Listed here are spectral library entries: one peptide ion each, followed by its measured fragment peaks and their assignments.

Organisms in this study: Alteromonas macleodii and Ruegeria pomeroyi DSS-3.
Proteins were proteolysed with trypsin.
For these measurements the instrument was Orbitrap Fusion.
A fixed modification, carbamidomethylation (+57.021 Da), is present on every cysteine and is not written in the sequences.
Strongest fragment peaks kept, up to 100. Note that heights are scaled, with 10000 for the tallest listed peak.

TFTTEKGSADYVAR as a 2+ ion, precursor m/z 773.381
[1297.6385, 2473] <y12+>
[1255.6136, 913]
[1254.6104, 840]
[1196.5922, 2317] <y11+>
[1095.5470, 2242] <y10+>
[1077.5254, 397] <y10-H2O+>
[1075.5399, 931]
[1074.5155, 2166]
[987.4854, 530]
[966.4954, 4548] <y9+>
[873.4551, 425]
[848.4366, 527]
[847.4180, 1710]
[838.4030, 10000] <y8+>
[781.3875, 1992] <y7+>
[764.3780, 1614] <p-H2O++>
[751.3662, 401]
[746.3832, 522]
[745.3949, 1473]
[722.8530, 418] <y13++>
[694.3472, 858] <y6+>
[674.3571, 1290]
[660.3100, 3774]
[659.8098, 2856]
[649.3217, 2458] <y12++>
[628.3160, 1619]
[627.8109, 1495]
[623.3081, 376] <y5+>
[598.7975, 1180] <y11++>
[562.2502, 900] <b5-H2O+>
[544.2369, 839]
[508.2886, 4390] <y4+>
[492.7463, 359]
[489.2769, 389]
[483.7527, 1306] <y9++>
[459.2158, 302]
[446.0736, 272]
[433.2079, 1707] <b4-H2O+>
[415.1948, 1093]
[350.1712, 1395] <b3+>
[332.1590, 1327] <b3-H2O+>
[314.1335, 1109]
[249.1232, 3997] <b2+>
[246.1554, 351] <y2+>
[245.0947, 1351]
[244.1649, 1465]
[240.1337, 1742]
[231.0958, 237] <int TE>
[221.1280, 7271] <a2+>
[203.1028, 853] <int TT>
[199.1799, 844]
[187.1058, 279]
[185.0921, 1866] <int TT-H2O>
[181.0975, 220]
[175.1190, 3364] <y1+>
[175.1068, 200] <int TT-CO>
[158.0925, 219] <y1-NH3+>
[153.1019, 306]
[152.0565, 408]
Certainty: 0.99

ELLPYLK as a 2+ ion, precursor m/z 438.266
[853.5005, 195]
[764.3919, 359]
[706.4343, 359]
[661.3275, 153]
[658.3193, 154]
[649.3657, 396]
[635.3979, 1415]
[633.3959, 1647] <y5+>
[631.3909, 501]
[618.3722, 122]
[616.2679, 121]
[615.3863, 431]
[613.3455, 148]
[588.2755, 170]
[587.2817, 233]
[559.2863, 109]
[538.3457, 579]
[536.2804, 235]
[520.3125, 10000] <y4+>
[518.3087, 523]
[516.2924, 209]
[502.3018, 188] <y4-H2O+>
[487.2921, 333] <int LLPY>
[464.2115, 108]
[459.2968, 264]
[440.2115, 468]
[433.2436, 160]
[425.2616, 1242]
[423.2598, 2256] <y3+>
[421.2558, 312]
[408.2335, 230]
[400.2678, 108]
[392.2179, 401]
[390.2333, 202]
[374.2067, 3076] <int LPY>
[371.2394, 1198]
[356.1928, 215]
[354.2148, 271]
[353.7219, 142]
[348.2011, 154]
[346.2117, 143]
[338.2087, 230] <b3-H2O+>
[328.1089, 102]
[327.1295, 360]
[318.2025, 836]
[317.2013, 172] <y5++>
[310.2117, 196]
[310.1014, 105]
[295.1644, 107]
[288.2026, 322]
[277.1542, 232] <int YL>
[261.1230, 6328] <int PY>
[260.6598, 1550] <y4++>
[260.1966, 4629] <y2+>
[251.1500, 279]
[249.1594, 572] <int YL-CO>
[243.1336, 1672] <b2+>
[242.1860, 743] <y2-H2O+>
[233.1619, 302]
[233.1281, 3857] <int PY-CO>
[229.1164, 128]
[227.1753, 115] <int LL>
[226.1230, 149]
[225.1231, 992] <b2-H2O+>
[223.1552, 110]
[217.0818, 179]
[215.1388, 5625] <a2+>
[213.1344, 218]
[211.1439, 664] <int LP>
[201.1230, 226]
[199.1800, 259] <int LL-CO>
[199.0712, 219]
[198.0872, 270]
[197.1283, 3123]
[191.1178, 206]
[187.1439, 149]
[183.1490, 748] <int LP-CO>
[183.1130, 129]
[175.1188, 1339]
[171.0763, 221]
[170.1172, 294]
[169.1332, 111]
[169.0971, 118]
[158.0922, 171]
[155.0814, 102]
[152.1067, 112]
Certainty: 0.98

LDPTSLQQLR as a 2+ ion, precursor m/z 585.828
[1057.5632, 496] <y9+>
[1048.5089, 233]
[959.5657, 335]
[942.5355, 5562] <y8+>
[924.5259, 519] <y8-H2O+>
[919.4616, 295]
[887.4577, 555]
[855.4669, 1761]
[848.4249, 1470]
[845.4830, 7524] <y7+>
[841.4875, 253]
[839.4167, 241]
[834.4508, 157]
[827.4738, 579] <y7-H2O+>
[811.4486, 179]
[809.4595, 195]
[801.4559, 297]
[790.4027, 215]
[763.4087, 201]
[756.3990, 504]
[751.3721, 813]
[744.4351, 10000] <y6+>
[728.4095, 210]
[727.4156, 408] <y6-NH3+>
[726.4278, 413] <y6-H2O+>
[721.4365, 143]
[719.3668, 232]
[710.3716, 402]
[657.4034, 2520] <y5+>
[655.3407, 156] <int PTSLQQ>
[636.3455, 1229]
[611.3021, 421]
[547.3345, 187]
[544.3198, 3591] <y4+>
[529.2842, 137] <y9++>
[527.2907, 667] <y4-NH3+>
[526.3107, 216] <y4-H2O+>
[514.2498, 140] <b5+>
[510.2663, 151]
[509.2787, 167]
[496.2370, 196] <b5-H2O+>
[473.2836, 507]
[471.7719, 5562] <y8++>
[463.2652, 442] <y8-H2O++ M+1>
[462.7664, 412] <y8-H2O++>
[457.2321, 253]
[453.7610, 492]
[424.7165, 502]
[423.2453, 192] <y7++>
[416.2611, 1541] <y3+>
[414.2413, 232] <y7-H2O++>
[406.2250, 184]
[399.2295, 432]
[383.1934, 377]
[383.1538, 175]
[382.2100, 190]
[381.2153, 433]
[376.1494, 271]
[374.2138, 589]
[371.2289, 307]
[370.2093, 151] <int LQQ>
[365.1448, 175]
[363.7158, 213] <y6-H2O++>
[353.2182, 244]
[331.2346, 134]
[314.1348, 268] <int DPT>
[303.1768, 140]
[296.1240, 240] <int DPT-H2O>
[292.1282, 173]
[288.2026, 818] <y2+>
[286.1392, 764] <int PTS>
[284.1602, 266]
[271.1759, 239] <y2-NH3+>
[270.1082, 179]
[268.1287, 1404] <int PTS-H2O>
[257.1245, 211] <int QQ>
[254.1494, 449]
[250.1182, 277]
[243.1322, 141]
[242.1497, 178] <int LQ>
[240.0974, 168]
[229.1180, 1465] <b2+>
[226.1544, 229]
[213.1595, 402]
[213.0867, 892] <int DP>
[201.1232, 2047] <a2+>
[199.1075, 2788] <int PT>
[185.1647, 674]
[185.1284, 144]
[185.0919, 561] <int DP-CO>
[183.1127, 1385]
[181.0969, 954] <int PT-H2O>
[175.1188, 2104] <y1+>
[173.1284, 229]
[171.1126, 3579] <int PT-CO>
[171.0768, 229]
[158.0922, 325] <y1-NH3+>
[157.1334, 620]
[155.0814, 432]
[153.1021, 176]
Certainty: 0.99

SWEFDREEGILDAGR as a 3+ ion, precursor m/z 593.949
[1249.5454, 398] <b10+>
[1222.5560, 429] <a10+ M+1>
[1221.5592, 405] <a10+>
[1217.6115, 289]
[1204.5464, 2106]
[1187.5333, 378]
[1186.5422, 344]
[1179.6064, 278]
[1138.4760, 325]
[1136.4617, 1510] <b9+>
[1116.5643, 277]
[1082.5576, 387]
[1075.5079, 743]
[987.5203, 398]
[976.4470, 344]
[959.4711, 676] <y9+>
[953.5090, 444]
[948.4381, 401]
[863.3480, 439]
[854.4423, 724]
[847.4011, 468]
[830.4391, 555] <y8+>
[825.4539, 453]
[813.4119, 376] <y8-NH3+>
[806.3278, 592]
[796.4518, 278]
[761.4070, 894]
[753.8613, 10000] <y13++>
[745.3575, 2059] <y13-H2O++ M+1>
[744.8544, 1780] <y13-H2O++>
[734.3114, 296]
[730.3435, 584]
[726.3517, 3015]
[711.3829, 536]
[701.3937, 1593] <y7+>
[689.3403, 5112] <y12++>
[680.8349, 292]
[677.2914, 361]
[668.3550, 276]
[644.3722, 530] <y6+>
[615.8051, 942] <y11++>
[597.2897, 312]
[574.3181, 304]
[569.2914, 326]
[558.2938, 2125] <y10++>
[549.7821, 309] <y10-NH3++>
[548.2461, 357] <int EFDR>
[531.2878, 3174] <y5+>
[418.2036, 2452] <y4+>
[403.1614, 278] <b3+>
[401.1761, 306] <y4-NH3+>
[384.1508, 553]
[343.2079, 2974]
[327.1655, 335]
[326.1824, 341]
[316.1108, 471] <int EEG>
[314.1700, 664]
[303.1769, 8140] <y3+>
[301.1295, 604]
[286.1501, 732] <y3-NH3+>
[284.1011, 466]
[274.1180, 4417] <b2+>
[273.1343, 1643]
[256.1086, 703] <b2-H2O+>
[255.1082, 313]
[249.1228, 737]
[246.1800, 358]
[246.1234, 9067] <a2+>
[245.0767, 406]
[243.1341, 329]
[242.1862, 279]
[232.1399, 500] <y2+>
[229.1183, 544] <int LD>
[229.0965, 492]
[215.1386, 447]
[215.1136, 596] <y2-NH3+>
[213.1010, 515]
[211.1441, 498]
[203.0847, 397]
[201.1225, 898] <int LD-CO>
[201.0866, 911]
[199.1806, 331]
[197.1280, 313]
[187.1436, 298]
[187.0862, 4255]
[187.0710, 340] <int EG>
[185.1648, 411]
[183.1487, 972]
[183.0918, 502]
[175.1188, 2404] <y1+>
[175.0900, 851]
[173.0919, 682]
[171.1127, 567] <int GI>
[170.0598, 883]
[169.0758, 613]
[159.0913, 2496] <immonium W>
[158.0937, 911] <y1-NH3+>
[157.1333, 281]
[156.0766, 659]
[155.0811, 311]
Certainty: 0.99

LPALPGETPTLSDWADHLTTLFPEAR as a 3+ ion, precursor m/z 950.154
[2071.0200, 771]
[1983.9536, 338]
[1982.9034, 330]
[1758.8423, 298] <y15+>
[1672.8215, 763]
[1556.7640, 536]
[1370.7037, 660] <y12+>
[1315.7788, 380]
[1313.7559, 1327]
[1299.6499, 733]
[1272.5751, 318]
[1228.1024, 6709] <y22++ M+1>
[1227.6105, 3923] <y22++>
[1218.5967, 921] <y22-H2O++>
[1216.7159, 315]
[1215.6935, 1573]
[1214.7001, 1453]
[1184.6407, 1471] <y10+>
[1179.5967, 583]
[1158.6725, 352]
[1086.5389, 945]
[1047.5825, 776] <y9+>
[1044.5823, 371]
[1035.5199, 1761] <y18++>
[934.4963, 2457] <y8+>
[898.4318, 326]
[856.7612, 266]
[834.4587, 365]
[833.4442, 820] <y7+>
[830.4638, 646]
[819.4009, 757]
[818.7352, 637]
[779.4015, 377]
[778.8847, 413]
[749.5330, 252]
[732.4023, 669] <y6+>
[717.3748, 324]
[696.3497, 253]
[619.3196, 1114] <y5+>
[593.3182, 337]
[588.3363, 715]
[567.3145, 264]
[514.2490, 289] <int PTLSD>
[472.2509, 2913] <y4+>
[455.2256, 352] <y4-NH3+>
[454.2210, 326]
[395.2642, 2166] <b4+>
[385.1692, 1188] <int PGET>
[381.1784, 230]
[367.2704, 3401] <a4+>
[367.1603, 318]
[357.2152, 225]
[357.1768, 232]
[343.1607, 342]
[314.1697, 188]
[295.0881, 289]
[288.1180, 270] <int GET>
[284.1221, 1216] <int PGE>
[282.1811, 10000] <b3+>
[282.1495, 351]
[264.1708, 391] <b3-H2O+>
[258.1430, 176]
[256.1659, 236]
[254.1859, 391] <a3+>
[254.1484, 354]
[253.0936, 170] <int DH>
[251.1506, 181] <int HL>
[246.1560, 1622] <y2+>
[244.0924, 230]
[240.1353, 200]
[227.1025, 208] <int PE>
[226.1177, 187]
[215.1388, 207] <int TL>
[211.1444, 2812] <b2+>
[201.1230, 313] <int LS>
[201.0868, 665] <int EA>
[199.1075, 168] <int TP>
[187.1440, 155] <int TL-CO>
[185.1651, 158]
[185.1281, 1053]
[183.1490, 1196] <a2+>
[175.1184, 676] <y1+>
[173.1278, 136] <int LS-CO>
[171.1123, 151] <int TP-CO>
[169.0971, 3037] <int PA>
[159.0911, 317] <immonium W>
[157.1336, 316]
[155.0811, 782] <int PG>
Certainty: 0.99